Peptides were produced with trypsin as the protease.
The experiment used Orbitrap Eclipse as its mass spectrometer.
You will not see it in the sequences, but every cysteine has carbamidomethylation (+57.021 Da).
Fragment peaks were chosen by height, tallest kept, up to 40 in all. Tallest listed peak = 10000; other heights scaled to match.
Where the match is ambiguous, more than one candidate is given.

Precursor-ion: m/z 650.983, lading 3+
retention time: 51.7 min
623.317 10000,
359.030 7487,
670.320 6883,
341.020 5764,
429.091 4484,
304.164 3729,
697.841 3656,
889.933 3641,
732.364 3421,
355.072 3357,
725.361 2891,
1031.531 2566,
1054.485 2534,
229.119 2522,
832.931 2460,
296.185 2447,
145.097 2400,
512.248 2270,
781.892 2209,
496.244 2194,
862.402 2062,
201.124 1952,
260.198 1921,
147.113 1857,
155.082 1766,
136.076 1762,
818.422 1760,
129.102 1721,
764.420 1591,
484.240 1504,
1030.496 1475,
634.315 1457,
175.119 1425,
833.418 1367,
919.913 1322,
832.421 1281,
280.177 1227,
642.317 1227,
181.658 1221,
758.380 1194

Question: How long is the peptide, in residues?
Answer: The peptide has 17 residues.

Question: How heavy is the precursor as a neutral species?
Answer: 1949.927 Da, calculated as (m/z − 1.00728) × 3.

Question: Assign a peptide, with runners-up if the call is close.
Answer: ATDTVNRYPDNGCVQLK
Probability correct: 99%

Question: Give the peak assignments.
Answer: 147.113: y1, 260.198: y2, 818.422: y7, 1030.496: y9, 732.364: y12²⁺, 781.892: y13²⁺, 832.421: y14²⁺, 889.933: y15²⁺, 758.380: b7, 129.102: y1-H2O, 155.082: b2-H2O, 145.097: a2, 136.076: Y immonium

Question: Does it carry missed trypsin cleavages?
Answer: Missed after R7; count 1.

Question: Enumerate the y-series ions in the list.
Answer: y1, y2, y7, y9, y12, y13, y14 and y15.

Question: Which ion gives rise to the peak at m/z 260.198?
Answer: The m/z 260.198 peak is y2, meaning the last 2 residues (LK), charge 1+.